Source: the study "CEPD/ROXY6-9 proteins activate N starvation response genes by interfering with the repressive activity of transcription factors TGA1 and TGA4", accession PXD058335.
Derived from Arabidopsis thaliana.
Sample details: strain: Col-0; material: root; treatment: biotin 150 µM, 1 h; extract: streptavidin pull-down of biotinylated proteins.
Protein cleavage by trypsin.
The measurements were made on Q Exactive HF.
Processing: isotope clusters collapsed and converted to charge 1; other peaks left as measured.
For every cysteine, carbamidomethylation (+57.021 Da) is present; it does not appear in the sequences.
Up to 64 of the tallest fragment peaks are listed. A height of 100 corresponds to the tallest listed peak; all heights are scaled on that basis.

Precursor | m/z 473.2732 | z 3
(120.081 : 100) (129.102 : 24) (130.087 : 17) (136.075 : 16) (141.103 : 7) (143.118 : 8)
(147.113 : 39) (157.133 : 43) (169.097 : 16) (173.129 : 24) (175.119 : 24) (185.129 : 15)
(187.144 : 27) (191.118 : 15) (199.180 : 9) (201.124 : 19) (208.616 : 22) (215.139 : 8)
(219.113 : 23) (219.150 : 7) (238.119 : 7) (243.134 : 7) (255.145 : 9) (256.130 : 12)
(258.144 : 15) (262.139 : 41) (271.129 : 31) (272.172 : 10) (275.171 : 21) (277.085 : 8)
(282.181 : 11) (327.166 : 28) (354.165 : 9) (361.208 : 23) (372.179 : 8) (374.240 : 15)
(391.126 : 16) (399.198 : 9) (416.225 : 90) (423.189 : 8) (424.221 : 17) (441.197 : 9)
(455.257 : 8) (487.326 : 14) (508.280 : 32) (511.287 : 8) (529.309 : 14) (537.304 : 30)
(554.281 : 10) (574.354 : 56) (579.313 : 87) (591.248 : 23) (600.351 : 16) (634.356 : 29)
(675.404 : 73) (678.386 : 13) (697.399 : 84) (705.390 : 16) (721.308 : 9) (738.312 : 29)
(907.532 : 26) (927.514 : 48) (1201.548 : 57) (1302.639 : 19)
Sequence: AIPSAAPLPALPGSR
Posterior probability: 0.99
Modified residues: none
Molecular formula: C64H108N18O18
Error: -7.8 ppm
Share of listed intensity explained: 29%
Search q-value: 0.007
Identified fragments: 157.133 is a2; 175.119 is y1; 185.129 is b2; 208.616 is y4++; 238.119 is int. PSA-H2O; 256.130 is int. PSA; 282.181 is b3; 327.166 is int. PSAA; 399.198 is y4-NH3; 416.225 is y4; 424.221 is int. PSAAP; 511.287 is b6; 529.309 is y5; 537.304 is int. PSAAPL; 600.351 is y6; 697.399 is y7; 907.532 is y9